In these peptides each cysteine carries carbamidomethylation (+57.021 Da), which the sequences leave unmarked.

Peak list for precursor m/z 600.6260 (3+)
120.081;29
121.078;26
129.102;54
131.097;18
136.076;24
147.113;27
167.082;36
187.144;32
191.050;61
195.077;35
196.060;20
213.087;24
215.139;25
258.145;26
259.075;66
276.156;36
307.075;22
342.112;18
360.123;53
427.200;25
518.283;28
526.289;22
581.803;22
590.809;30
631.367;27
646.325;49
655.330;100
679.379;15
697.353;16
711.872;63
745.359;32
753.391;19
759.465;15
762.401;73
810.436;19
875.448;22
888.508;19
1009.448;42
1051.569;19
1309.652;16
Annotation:
y1-H2O: 129.102
imm(Y): 136.076
y1: 147.113
int TL-CO: 187.144
b2-CH4SO: 213.087
int TL: 215.139
y2-H2O: 258.145
b2-H2O: 259.075
y2: 276.156
b3-H2O: 360.123
y4: 518.283
y8(2+): 526.289
y9-H2O(2+): 581.803
y9(2+): 590.809
y5: 631.367
y10-H2O(2+): 646.325
y10(2+): 655.330
y11(2+): 711.872
y12-H2O(2+): 753.391
y6: 759.465
y12(2+): 762.401
y7: 888.508
y8: 1051.569
y10: 1309.652
Sequence: EM[Oxidation]TLEEYEKILEEK
Conf.: 0.99
Competing matches: none
Error: +0.8 ppm
Explained intensity: 67%
Backbone bonds with an ion: 11 of 13
From protein: RGG repeats nuclear RNA binding protein C (RGGC, Q9LVT8)
Residues: 230-243
Measured neutral mass: 1798.856 Da

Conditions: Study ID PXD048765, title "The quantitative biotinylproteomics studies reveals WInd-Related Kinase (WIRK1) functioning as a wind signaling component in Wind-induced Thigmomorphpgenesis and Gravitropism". The sample analysed here came from Arabidopsis thaliana. Mass spectrometer used: Orbitrap Fusion Lumos.